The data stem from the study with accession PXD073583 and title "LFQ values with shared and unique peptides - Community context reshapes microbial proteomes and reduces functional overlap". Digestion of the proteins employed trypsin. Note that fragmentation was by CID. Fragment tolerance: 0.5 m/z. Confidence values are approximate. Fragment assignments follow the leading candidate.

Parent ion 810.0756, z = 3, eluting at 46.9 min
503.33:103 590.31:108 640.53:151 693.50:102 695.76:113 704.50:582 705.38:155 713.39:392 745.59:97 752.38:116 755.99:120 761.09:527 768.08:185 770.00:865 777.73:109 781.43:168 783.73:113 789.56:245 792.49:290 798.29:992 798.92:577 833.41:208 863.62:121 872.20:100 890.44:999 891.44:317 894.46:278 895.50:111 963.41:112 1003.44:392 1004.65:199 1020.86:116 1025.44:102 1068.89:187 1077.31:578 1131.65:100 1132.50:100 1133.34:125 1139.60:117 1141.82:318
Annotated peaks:
  503.33 y4
  590.31 y5
  833.41 y7
  890.44 y8
  1003.44 y9
  1131.65 y10
  768.08 y14++
  781.43 b8
  894.46 b9
  1025.44 b10
  1139.60 b11
  713.39 b14++
  770.00 b15++
  798.29 b16++
  963.41 b19++
  1077.31 b21++
  1141.82 b22++
  693.50 y13-H2O++
  640.53 b13-H2O++
  761.09 b15-H2O++
  789.56 b16-H2O++
  704.50 y6 or b14-H2O++
  891.44 y8 iso1
  895.50 b9 iso1
Sequence: GTVVSHSIIMNGTQIGENSNIEK
Probability correct: 99%
Modified residues: none | Elemental formula: C101H170N30O37S | Calculated mass: 2427.2064 Da | Bonds covered: 12 of 22 | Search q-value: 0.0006 | From protein: Glucose-1-phosphate adenylyltransferase (glgC, A0A1M5XXM6) | Organism: Butyrivibrio fibrisolvens | Measured neutral mass: 2427.205 Da